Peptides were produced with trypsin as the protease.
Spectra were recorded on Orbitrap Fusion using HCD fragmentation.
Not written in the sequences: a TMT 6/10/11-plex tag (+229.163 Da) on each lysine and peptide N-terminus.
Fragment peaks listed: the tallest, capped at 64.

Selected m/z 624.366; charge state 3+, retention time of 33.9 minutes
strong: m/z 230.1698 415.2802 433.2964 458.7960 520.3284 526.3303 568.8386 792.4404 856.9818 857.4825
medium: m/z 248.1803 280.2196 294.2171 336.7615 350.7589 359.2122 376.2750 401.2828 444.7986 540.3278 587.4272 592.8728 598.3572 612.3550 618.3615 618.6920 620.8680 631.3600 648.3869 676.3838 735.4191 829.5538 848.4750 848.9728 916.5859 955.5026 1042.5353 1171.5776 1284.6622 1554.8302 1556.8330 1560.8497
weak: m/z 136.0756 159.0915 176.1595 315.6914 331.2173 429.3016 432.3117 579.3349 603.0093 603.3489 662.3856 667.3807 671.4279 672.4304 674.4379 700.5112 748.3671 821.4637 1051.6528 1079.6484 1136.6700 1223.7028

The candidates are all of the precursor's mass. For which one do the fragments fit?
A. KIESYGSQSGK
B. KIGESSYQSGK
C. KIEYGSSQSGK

A, sequence KIESYGSQSGK. How many b and y ions does each candidate match? 25 for A, 13 for B and 19 for C.

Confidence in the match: confident
Identified fragments: 376.2750 is y1 +K, 433.2964 is y2 +G, 520.3284 is y3 +S, 648.3869 is y4 +Q, 735.4191 is y5 +S, 792.4404 is y6 +G, 955.5026 is y7 +Y, 1042.5353 is y8 +S, 1171.5776 is y9 +E, 1284.6622 is y10 +I, 587.4272 is b1 +K, 294.2171 is b1 2+, 700.5112 is b2 +I, 350.7589 is b2 2+, 829.5538 is b3 +E, 415.2802 is b3 2+, 916.5859 is b4 +S, 458.7960 is b4 2+, 1079.6484 is b5 +Y, 540.3278 is b5 2+, 1136.6700 is b6 +G, 568.8386 is b6 2+, 1223.7028 is b7 +S, 612.3550 is b7 2+, 676.3838 is b8 2+ +Q, 631.3600 is y4-NH3, 315.6914 is y4-H2O 2+, 603.3489 is b7-H2O 2+, 667.3807 is b8-H2O 2+, 1051.6528 is a5, 618.3615 is precursor-H2O 3+, 618.6920 is precursor-NH3 3+, 136.0756 is imm Y, 230.1698 is intact tag